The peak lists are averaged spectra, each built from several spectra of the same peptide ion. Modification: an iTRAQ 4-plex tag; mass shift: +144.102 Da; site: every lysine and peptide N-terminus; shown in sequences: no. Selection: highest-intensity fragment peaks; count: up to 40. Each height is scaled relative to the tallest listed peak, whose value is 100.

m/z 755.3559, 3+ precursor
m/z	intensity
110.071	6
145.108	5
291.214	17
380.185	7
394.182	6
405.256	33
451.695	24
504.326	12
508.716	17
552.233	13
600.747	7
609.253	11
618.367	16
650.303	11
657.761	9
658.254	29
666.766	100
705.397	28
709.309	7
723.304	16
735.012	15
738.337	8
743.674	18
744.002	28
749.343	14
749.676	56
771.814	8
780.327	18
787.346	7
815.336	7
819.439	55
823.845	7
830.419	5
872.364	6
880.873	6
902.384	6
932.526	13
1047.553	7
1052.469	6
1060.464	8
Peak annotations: 291.214 -> y1, 405.256 -> y2, 504.326 -> y3, 618.367 -> y4, 705.397 -> y5, 819.439 -> y6, 932.526 -> y7, 1047.553 -> y8, 650.303 -> b4, 394.182 -> b5(2+), 902.384 -> b6, 451.695 -> b6(2+), 508.716 -> b7(2+), 552.233 -> b8(2+), 609.253 -> b9(2+), 666.766 -> b10(2+), 723.304 -> b11(2+), 780.327 -> b12(2+), 823.845 -> b13(2+), 880.873 -> b14(2+), 600.747 -> b9-17(2+), 657.761 -> b10-18(2+), 658.254 -> b10-17(2+), 771.814 -> b12-17(2+), 815.336 -> b13-17(2+), 872.364 -> b14-17(2+), 749.343 -> parent-18(3+), 749.676 -> parent-17(3+), 110.071 -> Imm-H, 145.108 -> intact tag
Shortlist: {"NYNNHDNSNDINSNVNK": "confident, 99%"}
Calculated monoisotopic mass: 2263.0457 Da; Bonds covered: 13 of 16; Order taken from the database: N1-N4

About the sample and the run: This one is from Plasmodium falciparum. Acquired with HCD fragmentation.